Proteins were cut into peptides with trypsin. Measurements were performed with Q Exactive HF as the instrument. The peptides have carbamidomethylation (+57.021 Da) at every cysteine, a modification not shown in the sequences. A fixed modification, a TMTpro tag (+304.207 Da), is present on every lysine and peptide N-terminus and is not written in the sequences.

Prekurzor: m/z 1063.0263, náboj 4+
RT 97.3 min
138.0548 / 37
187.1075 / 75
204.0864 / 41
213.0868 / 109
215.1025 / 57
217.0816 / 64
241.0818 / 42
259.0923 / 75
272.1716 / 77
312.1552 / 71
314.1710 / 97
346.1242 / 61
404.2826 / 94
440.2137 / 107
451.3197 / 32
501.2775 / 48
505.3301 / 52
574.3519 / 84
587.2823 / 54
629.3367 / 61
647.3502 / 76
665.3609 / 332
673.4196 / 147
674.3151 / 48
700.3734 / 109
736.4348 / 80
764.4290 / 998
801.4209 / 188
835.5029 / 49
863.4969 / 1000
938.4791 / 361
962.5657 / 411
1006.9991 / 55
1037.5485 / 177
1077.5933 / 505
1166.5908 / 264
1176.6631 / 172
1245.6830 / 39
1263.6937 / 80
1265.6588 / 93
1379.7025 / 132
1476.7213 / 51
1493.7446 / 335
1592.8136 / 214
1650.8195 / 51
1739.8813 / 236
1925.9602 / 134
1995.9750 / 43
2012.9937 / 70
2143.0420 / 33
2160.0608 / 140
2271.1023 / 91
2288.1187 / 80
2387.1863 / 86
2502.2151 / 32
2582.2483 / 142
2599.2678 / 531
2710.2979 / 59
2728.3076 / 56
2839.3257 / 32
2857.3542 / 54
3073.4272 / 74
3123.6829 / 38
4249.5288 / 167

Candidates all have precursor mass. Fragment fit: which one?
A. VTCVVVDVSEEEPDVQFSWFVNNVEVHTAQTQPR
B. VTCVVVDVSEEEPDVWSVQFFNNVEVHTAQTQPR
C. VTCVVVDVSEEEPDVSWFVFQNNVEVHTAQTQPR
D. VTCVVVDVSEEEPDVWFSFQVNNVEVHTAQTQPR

The answer is A. In terms of matched b and y ions, the counts are 34 for A, 28 for B, 28 for C and 29 for D.

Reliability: 0.99
Fragment matches: {"187.1075": "VS internal", "213.0868": "PD internal", "215.1025": "VD internal", "217.0816": "SE internal", "241.0818": "EE-H2O internal", "259.0923": "EE internal", "272.1716": "y2", "312.1552": "PDV internal", "314.1710": "VVD internal", "346.1242": "SEE internal", "404.2826": "b1", "440.2137": "PDVQ internal", "501.2775": "y4", "505.3301": "b2", "587.2823": "PDVQF internal", "629.3367": "y5", "647.3502": "b3-H2O", "665.3609": "b3", "674.3151": "PDVQFS internal", "700.3734": "y6", "736.4348": "a4", "764.4290": "b4", "801.4209": "y7", "835.5029": "a5", "863.4969": "b5", "938.4791": "y8", "962.5657": "b6", "1006.9991": "y17++", "1037.5485": "y9", "1077.5933": "b7", "1166.5908": "y10", "1176.6631": "b8", "1245.6830": "b9-H2O", "1263.6937": "b9", "1265.6588": "y11", "1379.7025": "y12", "1476.7213": "y13-NH3", "1493.7446": "y13", "1592.8136": "y14", "1650.8195": "b12", "1739.8813": "y15", "1925.9602": "y16", "1995.9750": "y17-NH3", "2012.9937": "y17", "2143.0420": "y18-NH3", "2160.0608": "y18", "2271.1023": "y19-NH3", "2288.1187": "y19", "2387.1863": "y20", "2502.2151": "y21", "2582.2483": "y22-NH3", "2599.2678": "y22", "2710.2979": "y23-H2O", "2728.3076": "y23", "2839.3257": "y24-H2O", "2857.3542": "y24", "3073.4272": "y26"}